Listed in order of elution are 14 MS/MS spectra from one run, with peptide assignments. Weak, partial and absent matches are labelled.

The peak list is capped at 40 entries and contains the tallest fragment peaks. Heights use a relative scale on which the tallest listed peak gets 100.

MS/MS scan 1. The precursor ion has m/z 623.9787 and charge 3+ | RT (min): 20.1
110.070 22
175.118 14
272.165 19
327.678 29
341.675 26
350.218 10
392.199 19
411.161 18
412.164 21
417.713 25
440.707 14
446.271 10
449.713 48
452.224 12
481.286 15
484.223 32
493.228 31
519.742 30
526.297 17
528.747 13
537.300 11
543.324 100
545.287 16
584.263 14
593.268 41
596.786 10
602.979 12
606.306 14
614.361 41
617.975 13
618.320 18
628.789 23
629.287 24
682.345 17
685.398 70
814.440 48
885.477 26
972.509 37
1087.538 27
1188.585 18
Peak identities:
y1 +R: 175.118
y4 +GTI: 446.271
y5 +P: 543.324
y5++: 272.165
y6 +A: 614.361
y7 +A: 685.398
y8 +E: 814.440
y9 +A: 885.477
y10 +S: 972.509
y11 +D: 1087.538
y12 +T: 1188.585
b5: 545.287
b6 +H: 682.345
b6++: 341.675
b7++ +T: 392.199
b8++ +D: 449.713
b9++ +S: 493.228
b10++ +A: 528.747
b11++ +E: 593.268
b12++ +A: 628.789
y5-NH3: 526.297
b5-CH4SO: 481.286
b8-H2O++: 440.707
b9-H2O++: 484.223
b10-H2O++: 519.742
b11-H2O++: 584.263
prec-H2O+++: 617.975
internal-GHTD: 411.161
imm. H: 110.070
b12++ 13C: 629.287
Peptide call: RAM(ox)IGHTDSAEAAPGTIR
Confidence in the match: near certain, 98%
Calculated monoisotopic mass: 1868.9163 Da

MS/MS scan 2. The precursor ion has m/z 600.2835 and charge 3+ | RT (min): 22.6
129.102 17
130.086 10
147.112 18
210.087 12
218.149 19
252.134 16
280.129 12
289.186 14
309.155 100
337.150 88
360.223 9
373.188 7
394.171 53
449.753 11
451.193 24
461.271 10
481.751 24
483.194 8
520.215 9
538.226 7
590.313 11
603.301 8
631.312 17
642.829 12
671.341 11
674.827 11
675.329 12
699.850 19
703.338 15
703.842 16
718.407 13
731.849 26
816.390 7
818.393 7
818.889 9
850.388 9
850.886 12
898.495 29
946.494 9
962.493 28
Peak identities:
y1 +K: 147.112
y15++: 850.388
y1-H2O: 129.102
y1-NH3: 130.086
y15++ 13C: 850.886
Peptide call: VSM(diox)SSQNDGFFAVHLK
Confidence in the match: long shot, 35%

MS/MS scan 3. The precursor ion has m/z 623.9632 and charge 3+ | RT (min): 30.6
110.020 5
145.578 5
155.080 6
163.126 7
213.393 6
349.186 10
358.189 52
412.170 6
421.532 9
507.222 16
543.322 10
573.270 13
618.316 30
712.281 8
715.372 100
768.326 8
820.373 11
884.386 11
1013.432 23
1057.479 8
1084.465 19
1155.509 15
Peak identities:
y6: 618.316
y7 +P: 715.372
y7++: 358.189
b9: 884.386
b10 +E: 1013.432
b10++: 507.222
b11 +A: 1084.465
b12 +A: 1155.509
y7-H2O++: 349.186
internal-PG: 155.080
Peptide call: AMIGHTDSAEAAPGTIRGD
Confidence in the match: very likely, 90%
Calculated monoisotopic mass: 1868.8687 Da

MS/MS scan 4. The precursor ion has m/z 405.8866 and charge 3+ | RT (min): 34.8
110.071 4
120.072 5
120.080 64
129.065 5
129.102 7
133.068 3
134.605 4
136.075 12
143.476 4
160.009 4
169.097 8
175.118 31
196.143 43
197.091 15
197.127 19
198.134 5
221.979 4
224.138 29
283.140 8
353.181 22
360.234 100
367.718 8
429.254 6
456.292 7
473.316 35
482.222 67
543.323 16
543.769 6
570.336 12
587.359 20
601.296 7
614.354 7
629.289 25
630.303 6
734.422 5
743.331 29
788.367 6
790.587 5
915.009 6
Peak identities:
y1 +R: 175.118
y3 +GK: 360.234
y4 +I: 473.316
y5 +N: 587.359
y6 +F: 734.422
y6++: 367.718
b3 +QIE(-h2o): 353.181
b4 +E: 482.222
b5 +F: 629.289
b6 +N: 743.331
y4-NH3: 456.292
y5-NH3: 570.336
b2-H2O: 224.138
a5: 601.296
imm. F: 120.080
Peptide call: QIE(-h2o)EFNIGKR
Confidence in the match: toss-up, 45%
Lower-ranked matches: QIEE(-h2o)FNIGKR - toss-up, 40%
The peaks do not settle the modification site.

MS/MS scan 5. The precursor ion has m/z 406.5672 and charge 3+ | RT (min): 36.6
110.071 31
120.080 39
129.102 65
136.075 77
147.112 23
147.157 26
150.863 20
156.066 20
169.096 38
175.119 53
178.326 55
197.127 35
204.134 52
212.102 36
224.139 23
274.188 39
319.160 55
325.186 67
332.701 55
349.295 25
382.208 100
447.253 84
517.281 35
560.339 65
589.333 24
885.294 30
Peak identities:
y1 +K: 147.112
y2 +G: 204.134
y3 +D: 319.160
y4 +K: 447.253
y5 +I: 560.339
b2 +(+26)-IG: 197.127
b3 +Q: 325.186
b4 +G: 382.208
y1-H2O: 129.102
imm. Y: 136.075
Peptide call: (+26)-IGQGYLIKDGK
Confidence in the match: very likely, 90%
Calculated monoisotopic mass: 1216.6816 Da

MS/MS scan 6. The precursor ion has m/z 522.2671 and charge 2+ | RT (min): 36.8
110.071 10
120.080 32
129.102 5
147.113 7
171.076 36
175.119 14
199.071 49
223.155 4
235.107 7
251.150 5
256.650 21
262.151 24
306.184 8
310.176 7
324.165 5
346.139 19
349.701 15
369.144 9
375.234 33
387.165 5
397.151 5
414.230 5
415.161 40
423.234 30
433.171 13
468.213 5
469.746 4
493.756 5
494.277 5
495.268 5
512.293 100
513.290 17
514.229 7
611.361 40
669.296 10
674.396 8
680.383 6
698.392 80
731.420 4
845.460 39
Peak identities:
y1 +R: 175.119
y2 +S: 262.151
y3 +I: 375.234
y4 +H: 512.293
y4++: 256.650
y5 +V: 611.361
y5++: 306.184
y6 +S: 698.392
y6++: 349.701
y7 +F: 845.460
y7++: 423.234
b2 +(+26)-GD: 199.071
b3 +F: 346.139
b4 +S: 433.171
b6 +VH: 669.296
y4-H2O: 494.277
y4-NH3: 495.268
y6-H2O: 680.383
y7-H2O++: 414.230
b4-H2O: 415.161
b5-H2O: 514.229
a2: 171.076
internal-HI-CO: 223.155
internal-FS: 235.107
internal-HI: 251.150
internal-SVH: 324.165
imm. H: 110.071
imm. F: 120.080
Peptide call: (+26)-GDFSVHISR
Confidence in the match: very likely, 90%
Calculated monoisotopic mass: 1042.5196 Da

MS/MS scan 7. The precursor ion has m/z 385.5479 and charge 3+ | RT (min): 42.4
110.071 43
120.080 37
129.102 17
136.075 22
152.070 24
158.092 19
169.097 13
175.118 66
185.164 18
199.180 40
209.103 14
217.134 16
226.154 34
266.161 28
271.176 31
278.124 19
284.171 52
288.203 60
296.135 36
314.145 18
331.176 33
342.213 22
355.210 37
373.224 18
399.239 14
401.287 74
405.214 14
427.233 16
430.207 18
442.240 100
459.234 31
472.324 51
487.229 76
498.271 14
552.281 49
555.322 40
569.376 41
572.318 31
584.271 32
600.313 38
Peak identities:
y2 +HK: 284.171
y3 +A: 355.210
y4 +S: 442.240
y5 +L: 555.322
b5: 430.207
b6 +G: 487.229
b7 +I: 600.313
y1-H2O: 129.102
y2-H2O: 266.161
a6: 459.234
a7: 572.318
internal-SAH-H2O: 278.124
internal-SAH: 296.135
imm. H: 110.071
imm. F: 120.080
Peptide call: GFT(-h2o)AAGILSAHK
Confidence in the match: likely, 80%

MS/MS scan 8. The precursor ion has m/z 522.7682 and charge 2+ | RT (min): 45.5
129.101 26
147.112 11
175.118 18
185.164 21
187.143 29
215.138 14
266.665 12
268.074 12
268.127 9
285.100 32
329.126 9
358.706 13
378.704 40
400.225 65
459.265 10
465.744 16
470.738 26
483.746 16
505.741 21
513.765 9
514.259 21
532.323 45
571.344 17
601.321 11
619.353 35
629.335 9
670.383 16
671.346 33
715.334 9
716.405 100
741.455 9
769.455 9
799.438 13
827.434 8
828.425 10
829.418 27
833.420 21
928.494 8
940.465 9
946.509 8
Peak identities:
y1 +R: 175.118
y4 +PFL: 532.323
y4++: 266.665
y5 +S: 619.353
y6 +P: 716.405
y6++: 358.706
y7 +T(-h2o): 799.438
y7++: 400.225
y8++ +M: 465.744
b3 +NMT(-h2o): 329.126
prec-H2O++: 513.765
internal-T(-h2o)PS: 268.127
Peptide call: NMT(-h2o)PSPFLR
Confidence in the match: very likely, 90%
Calculated monoisotopic mass: 1043.5222 Da

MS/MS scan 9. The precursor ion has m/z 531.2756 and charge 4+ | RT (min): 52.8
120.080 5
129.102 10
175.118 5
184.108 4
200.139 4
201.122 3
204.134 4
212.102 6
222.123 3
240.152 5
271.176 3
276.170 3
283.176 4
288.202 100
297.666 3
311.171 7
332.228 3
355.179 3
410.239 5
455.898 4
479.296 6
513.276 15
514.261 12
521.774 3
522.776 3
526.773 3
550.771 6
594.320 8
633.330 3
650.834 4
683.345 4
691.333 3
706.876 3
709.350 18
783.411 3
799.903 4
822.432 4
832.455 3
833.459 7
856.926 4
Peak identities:
y2 +GK: 204.134
y3 +K: 332.228
y4 +F: 479.296
y4++: 240.152
y5 +D: 594.320
y5++: 297.666
y6 +D: 709.350
y6++: 355.179
y7 +L: 822.432
y12++: 706.876
y14++ +GE: 799.903
y15++ +N: 856.926
b3 +GT(-h2o)A: 212.102
b4 +V: 311.171
b5 +V: 410.239
b11++: 550.771
b13++ +LS: 650.834
y1-H2O: 129.102
y6-H2O: 691.333
a3: 184.108
a4: 283.176
prec-H2O++++: 526.773
imm. F: 120.080
Peptide call: GT(-h2o)AVVNGEFKDLSLDDFKGK
Confidence in the match: very likely, 85%
Calculated monoisotopic mass: 2121.0742 Da

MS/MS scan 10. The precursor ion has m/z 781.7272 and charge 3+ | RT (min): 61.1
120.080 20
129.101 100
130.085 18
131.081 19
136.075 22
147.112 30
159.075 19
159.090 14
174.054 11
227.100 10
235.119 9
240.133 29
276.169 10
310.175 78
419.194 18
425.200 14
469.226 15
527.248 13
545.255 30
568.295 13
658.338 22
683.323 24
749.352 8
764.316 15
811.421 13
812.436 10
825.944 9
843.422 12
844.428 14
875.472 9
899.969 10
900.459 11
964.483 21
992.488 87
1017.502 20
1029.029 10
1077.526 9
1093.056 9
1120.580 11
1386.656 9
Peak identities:
y1 +K: 147.112
y2 +Y: 310.175
y3 +D: 425.200
y8: 992.488
y9 +K: 1120.580
y13++: 843.422
y14++ +I: 899.969
y15++ +E: 964.483
y17++ +EK: 1093.056
b2 +SA: 159.075
b5 +EKE: 545.255
b6 +I: 658.338
b17++: 1017.502
y1-H2O: 129.101
y1-NH3: 130.085
b5-H2O: 527.248
a2: 131.081
internal-PE: 227.100
internal-FK: 276.169
internal-SLW(diox): 419.194
internal-PEEL: 469.226
internal-PEELV: 568.295
internal-PEELVD: 683.323
imm. F: 120.080
imm. Y: 136.075
imm. W: 159.090
Peptide call: SAEKEISLW(diox)FKPEELVDYK
Confidence in the match: very likely, 85%
Calculated monoisotopic mass: 2342.1682 Da

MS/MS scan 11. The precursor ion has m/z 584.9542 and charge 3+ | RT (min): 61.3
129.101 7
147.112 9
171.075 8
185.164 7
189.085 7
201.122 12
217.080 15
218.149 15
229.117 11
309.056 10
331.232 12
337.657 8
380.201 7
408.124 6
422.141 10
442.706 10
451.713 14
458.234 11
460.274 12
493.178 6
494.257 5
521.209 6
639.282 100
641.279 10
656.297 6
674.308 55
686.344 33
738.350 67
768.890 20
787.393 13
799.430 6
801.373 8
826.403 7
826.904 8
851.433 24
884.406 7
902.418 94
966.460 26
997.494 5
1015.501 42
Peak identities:
y1 +K: 147.112
y7: 787.393
y8 +D: 902.418
y8++: 451.713
y9 +L: 1015.501
b7: 738.350
b8 +L: 851.433
b9 +D: 966.460
y1-H2O: 129.101
y8-H2O: 884.406
y8-H2O++: 442.706
y9-H2O: 997.494
internal-DI-CO: 201.122
internal-DI: 229.117
Peptide call: AAVMHDILDMMPE(-h2o)GIK
Confidence in the match: long shot, 30%

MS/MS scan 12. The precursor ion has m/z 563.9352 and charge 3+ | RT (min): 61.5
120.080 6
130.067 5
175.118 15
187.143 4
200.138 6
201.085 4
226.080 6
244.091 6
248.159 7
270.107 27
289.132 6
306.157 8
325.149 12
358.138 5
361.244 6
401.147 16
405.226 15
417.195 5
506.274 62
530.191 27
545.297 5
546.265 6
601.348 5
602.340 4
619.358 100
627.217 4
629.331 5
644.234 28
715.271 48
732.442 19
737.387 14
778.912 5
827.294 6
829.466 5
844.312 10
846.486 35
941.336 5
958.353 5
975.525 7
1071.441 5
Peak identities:
y1 +R: 175.118
y2 +M: 306.157
y3 +V: 405.226
y4 +T: 506.274
y5 +L: 619.358
y6 +I: 732.442
y7 +N: 846.486
y8 +E: 975.525
b3 +(+26)-AGD: 270.107
b4 +M: 401.147
b5 +E: 530.191
b6 +N: 644.234
b7 +A: 715.271
b8 +E: 844.312
b9 +N: 958.353
b10 +I: 1071.441
y2-NH3: 289.132
y5-H2O: 601.348
y7-NH3: 829.466
b8-NH3: 827.294
b9-NH3: 941.336
internal-AE: 201.085
internal-EN-H2O: 226.080
internal-EN: 244.091
Peptide call: (+26)-AGDMENAENILTVMR
Confidence in the match: very likely, 90%
Calculated monoisotopic mass: 1688.7862 Da

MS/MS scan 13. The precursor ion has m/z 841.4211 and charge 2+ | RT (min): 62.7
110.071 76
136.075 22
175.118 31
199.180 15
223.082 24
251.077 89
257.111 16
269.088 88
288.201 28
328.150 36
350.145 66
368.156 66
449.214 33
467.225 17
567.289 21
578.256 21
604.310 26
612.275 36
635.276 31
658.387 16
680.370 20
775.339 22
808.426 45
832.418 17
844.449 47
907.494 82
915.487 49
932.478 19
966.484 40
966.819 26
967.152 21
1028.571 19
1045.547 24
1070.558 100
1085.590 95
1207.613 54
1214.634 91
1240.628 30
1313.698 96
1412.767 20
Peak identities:
y1 +R: 175.118
y5: 567.289
y6 +L: 680.370
y7 +Q: 808.426
y8 +V: 907.494
y9 +Y: 1070.558
y10 +H: 1207.613
y10++: 604.310
b2 +(fo)-ID: 257.111
b3 +A: 328.150
b5 +FH: 612.275
b6 +Y: 775.339
prec-H2O++: 832.418
imm. H: 110.071
imm. Y: 136.075
Peptide call: (fo)-IDAFHYVQLGTAYR
Confidence in the match: very likely, 85%
Calculated monoisotopic mass: 1680.8260 Da

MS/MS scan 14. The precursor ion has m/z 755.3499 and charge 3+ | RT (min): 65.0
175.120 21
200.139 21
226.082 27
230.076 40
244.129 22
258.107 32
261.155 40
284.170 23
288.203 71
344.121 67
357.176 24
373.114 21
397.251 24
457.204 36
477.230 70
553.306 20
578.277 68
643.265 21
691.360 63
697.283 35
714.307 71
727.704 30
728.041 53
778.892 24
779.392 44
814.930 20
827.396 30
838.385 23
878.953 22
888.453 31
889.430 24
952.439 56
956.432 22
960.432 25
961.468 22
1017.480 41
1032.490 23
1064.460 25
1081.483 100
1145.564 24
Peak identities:
y2 +NK: 261.155
y4 +SE: 477.230
y5 +T: 578.277
y6 +L: 691.360
y8 +NM(ox): 952.439
y9 +E: 1081.483
b2 +N(deam)N: 230.076
b3 +N: 344.121
b4 +I: 457.204
b6 +DA: 643.265
b7 +A: 714.307
b8 +I: 827.396
b9 +E: 956.432
y2-NH3: 244.129
y9-CH4SO: 1017.480
y9-NH3: 1064.460
b7-NH3: 697.283
internal-DAA: 258.107
internal-IEN: 357.176
Peptide call: N(deam)NNIDAAIENIENM(ox)LTSENK
Confidence in the match: likely, 65%
Lower-ranked matches: NN(deam)NIDAAIENIENM(ox)LTSENK - long shot, 30%
The peaks do not settle the modification site.

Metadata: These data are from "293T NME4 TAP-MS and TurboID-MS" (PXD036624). Derived from Homo sapiens. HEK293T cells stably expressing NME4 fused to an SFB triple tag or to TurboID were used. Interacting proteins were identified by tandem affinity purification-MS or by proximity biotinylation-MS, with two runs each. Stable HEK293T cells expressing SFB-tagged or TurboID-fused NME4; membrane and soluble fractions pooled; affinity purification (TAP or streptavidin); SDS-PAGE gel bands in-gel trypsin digested; nano reverse-phase C18 LC-MS/MS on an Orbitrap. The sample: strain: HEK293T; material: cells; treatment: bait: NME4. The peptides result from digestion with trypsin. The instrument was Q Exactive HF, and the fragmentation method was HCD.